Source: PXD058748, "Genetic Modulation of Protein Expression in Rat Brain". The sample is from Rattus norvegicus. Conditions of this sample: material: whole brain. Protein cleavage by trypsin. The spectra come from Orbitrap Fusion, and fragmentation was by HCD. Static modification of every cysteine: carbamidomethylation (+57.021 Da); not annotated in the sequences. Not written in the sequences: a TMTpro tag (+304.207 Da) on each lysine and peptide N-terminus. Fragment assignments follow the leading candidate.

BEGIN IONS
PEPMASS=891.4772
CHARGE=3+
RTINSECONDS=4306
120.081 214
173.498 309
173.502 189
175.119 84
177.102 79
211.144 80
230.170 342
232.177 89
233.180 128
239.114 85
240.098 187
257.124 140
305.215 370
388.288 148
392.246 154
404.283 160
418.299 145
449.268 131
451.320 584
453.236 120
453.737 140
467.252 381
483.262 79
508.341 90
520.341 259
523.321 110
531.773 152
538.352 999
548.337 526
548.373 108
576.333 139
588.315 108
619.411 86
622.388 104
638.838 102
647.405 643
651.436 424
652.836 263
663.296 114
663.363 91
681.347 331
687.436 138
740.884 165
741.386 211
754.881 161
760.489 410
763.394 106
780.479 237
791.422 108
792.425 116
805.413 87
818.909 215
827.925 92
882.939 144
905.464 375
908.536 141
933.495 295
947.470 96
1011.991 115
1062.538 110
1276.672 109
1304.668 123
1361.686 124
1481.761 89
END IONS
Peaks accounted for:
y1	451.320
y2	538.352
y3	651.436
y4	780.479
y5	908.536
b5	933.495
b5^2	467.252
b6	1062.538
b6^2	531.773
b7^2	588.315
b8	1304.668
b8^2	652.836
b9	1361.686
b9^2	681.347
b10^2	754.881
b11^2	818.909
b12^2	882.939
y2-18	520.341
y10-17^2	740.884
a8	1276.672
int. QQ	257.124
imm F	120.081
whole tag	305.215
y10-17^2+i	741.386
First choice: RDEIDELEGFQQQEISK [0.90]
Modified residues: only the fixed ones
Calculated mass: 2671.3950 Da
Error: +5.5 ppm
Bonds covered: 12 of 16
Taxon: Rattus norvegicus
Measured neutral mass: 2671.410 Da
Residues whose order the peaks leave open: R1-D5